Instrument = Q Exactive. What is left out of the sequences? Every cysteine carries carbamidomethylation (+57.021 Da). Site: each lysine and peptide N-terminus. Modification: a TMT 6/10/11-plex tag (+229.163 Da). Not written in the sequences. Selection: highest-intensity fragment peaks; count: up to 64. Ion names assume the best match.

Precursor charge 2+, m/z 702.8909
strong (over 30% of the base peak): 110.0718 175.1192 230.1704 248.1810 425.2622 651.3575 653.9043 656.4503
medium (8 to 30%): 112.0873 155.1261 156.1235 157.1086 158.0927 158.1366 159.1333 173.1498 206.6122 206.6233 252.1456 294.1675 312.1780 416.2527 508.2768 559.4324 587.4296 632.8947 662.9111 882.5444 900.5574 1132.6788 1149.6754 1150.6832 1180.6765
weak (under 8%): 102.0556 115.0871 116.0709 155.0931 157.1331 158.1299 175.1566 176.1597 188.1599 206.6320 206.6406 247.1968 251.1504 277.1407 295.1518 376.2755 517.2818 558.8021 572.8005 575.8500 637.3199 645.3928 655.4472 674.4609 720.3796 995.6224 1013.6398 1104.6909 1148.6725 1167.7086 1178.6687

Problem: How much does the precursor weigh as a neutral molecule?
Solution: Subtract 1.00728 from the m/z and multiply the result by 2: 1403.767 Da.

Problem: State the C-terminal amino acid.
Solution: Arginine, R.

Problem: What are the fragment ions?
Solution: y1 +R (175.1192), y2 +H (312.1780), y3 +I (425.2622), y5 +PE (651.3575), b1 +K (587.4296), y1-H2O (157.1086), y1-NH3 (158.0927), y2-H2O (294.1675), y2-NH3 (295.1518), y6-H3PO4 (720.3796), b2-H3PO4 (656.4503), b4-H3PO4 (882.5444), b5-H3PO4 (995.6224), b6-H3PO4 (1132.6788), a1 (559.4324), prec-H3PO4^2 (653.9043), internal-IH (251.1504), imm E (102.0556), imm H (110.0718), imm R-NH3 (112.0873), intact tag (230.1704)

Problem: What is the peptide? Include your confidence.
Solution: KS[Phospho]PEIHR (confident, 99%)

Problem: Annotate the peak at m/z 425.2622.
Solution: m/z 425.2622 is labelled y3, which refers to the last 3 residues (IHR), charge 1+.